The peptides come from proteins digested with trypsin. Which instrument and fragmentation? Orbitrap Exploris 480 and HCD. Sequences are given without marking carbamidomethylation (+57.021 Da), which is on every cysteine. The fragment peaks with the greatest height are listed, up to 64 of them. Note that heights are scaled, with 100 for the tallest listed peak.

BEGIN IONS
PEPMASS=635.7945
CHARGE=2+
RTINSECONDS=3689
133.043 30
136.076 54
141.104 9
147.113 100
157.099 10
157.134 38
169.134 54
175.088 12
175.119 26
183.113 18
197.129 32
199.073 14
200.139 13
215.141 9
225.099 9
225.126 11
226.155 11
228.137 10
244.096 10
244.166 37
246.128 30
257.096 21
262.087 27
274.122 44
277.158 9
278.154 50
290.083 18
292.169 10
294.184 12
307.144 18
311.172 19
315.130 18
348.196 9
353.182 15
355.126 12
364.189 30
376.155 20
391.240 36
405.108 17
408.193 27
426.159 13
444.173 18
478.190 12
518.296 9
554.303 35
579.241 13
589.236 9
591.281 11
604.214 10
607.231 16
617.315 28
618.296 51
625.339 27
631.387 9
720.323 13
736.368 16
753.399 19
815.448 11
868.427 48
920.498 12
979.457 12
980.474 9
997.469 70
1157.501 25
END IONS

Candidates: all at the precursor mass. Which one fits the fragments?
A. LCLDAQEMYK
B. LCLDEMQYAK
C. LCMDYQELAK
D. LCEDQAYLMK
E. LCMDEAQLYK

Option D.

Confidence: 99%
Labelled peaks:
mz,ion
147.113,y1
278.154,y2
391.240,y3
554.303,y4
625.339,y5
753.399,y6
868.427,y7
997.469,y8
1157.501,y9
274.122,b2
736.368,y6-NH3
979.457,y8-H2O
246.128,a2
244.096,int DQ
262.087,int CE-CO
290.083,int CE
315.130,int DQA
348.196,int AYL
405.108,int CED
444.173,int EDQA
133.043,imm(C(cam))
136.076,imm(Y)